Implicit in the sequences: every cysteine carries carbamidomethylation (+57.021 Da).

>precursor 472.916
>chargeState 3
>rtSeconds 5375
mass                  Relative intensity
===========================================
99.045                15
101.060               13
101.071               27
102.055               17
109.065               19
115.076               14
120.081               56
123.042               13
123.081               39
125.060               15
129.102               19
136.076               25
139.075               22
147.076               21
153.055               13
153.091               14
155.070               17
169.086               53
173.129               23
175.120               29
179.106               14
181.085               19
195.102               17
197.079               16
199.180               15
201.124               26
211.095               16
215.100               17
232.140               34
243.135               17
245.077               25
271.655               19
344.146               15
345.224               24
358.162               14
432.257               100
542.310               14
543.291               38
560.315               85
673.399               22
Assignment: VDELESALQSLGR
Probability: 99%
Alternative assignments: -
Backbone bonds with an ion: 8 of 12
Source protein: Axoneme-associated protein GASP-180 (GL50803_0013475, A0A644F9I4)
Residues the ladder does not order: V1-D2, L4-A7
Assignments:
432.26,y4
560.32,y5
543.29,y5-17
232.14,y2
175.12,y1
101.07,immonium Q
345.22,y3
673.40,y6
271.66,y5-18^2+
215.10,b2
102.06,immonium E
344.15,b3
542.31,y5-18
358.16,int. DEL

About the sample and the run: The origin of the sample is Giardia lamblia ATCC 50803. The protein sample was treated with trypsin for digestion. Instrument: Q Exactive Plus (fragmentation by HCD).